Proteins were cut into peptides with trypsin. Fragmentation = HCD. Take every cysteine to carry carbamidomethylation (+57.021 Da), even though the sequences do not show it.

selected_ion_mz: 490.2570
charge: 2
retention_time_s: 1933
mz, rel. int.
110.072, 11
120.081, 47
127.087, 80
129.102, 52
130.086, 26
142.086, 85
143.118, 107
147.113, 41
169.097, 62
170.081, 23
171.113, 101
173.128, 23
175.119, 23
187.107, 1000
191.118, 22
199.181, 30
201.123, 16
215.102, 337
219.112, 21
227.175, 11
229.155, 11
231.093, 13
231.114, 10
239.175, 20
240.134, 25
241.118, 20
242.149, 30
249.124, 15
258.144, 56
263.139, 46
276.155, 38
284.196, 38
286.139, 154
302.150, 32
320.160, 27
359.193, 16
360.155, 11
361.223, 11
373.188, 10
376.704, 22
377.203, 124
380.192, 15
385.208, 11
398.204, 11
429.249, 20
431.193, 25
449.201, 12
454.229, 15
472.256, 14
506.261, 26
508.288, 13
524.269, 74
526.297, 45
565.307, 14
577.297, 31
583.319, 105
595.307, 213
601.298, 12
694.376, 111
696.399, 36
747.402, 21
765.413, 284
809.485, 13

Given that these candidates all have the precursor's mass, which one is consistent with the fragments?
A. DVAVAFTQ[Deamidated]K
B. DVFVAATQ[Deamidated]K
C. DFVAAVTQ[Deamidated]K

Answer: A

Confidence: 99%
Ion assignments: 120.081 immonium F, 129.102 y1-H2O, 130.086 y1-NH3, 143.118 int(VA-CO), 147.113 y1, 171.113 int(VA), 187.107 a2, 191.118 int(AF-CO), 215.102 b2, 219.112 int(AF), 231.114 int(FT-H2O), 242.149 int(AVA), 249.124 int(FT), 258.144 a3, 276.155 y2, 286.139 b3, 302.150 int(AFT-H2O), 320.160 int(AFT), 359.193 y3-H2O, 377.203 y3, 385.208 b4, 449.201 int(AFTQ[Deamidated]), 506.261 y4-H2O, 524.269 y4, 577.297 y5-H2O, 595.307 y5, 694.376 y6, 747.402 y7-H2O, 765.413 y7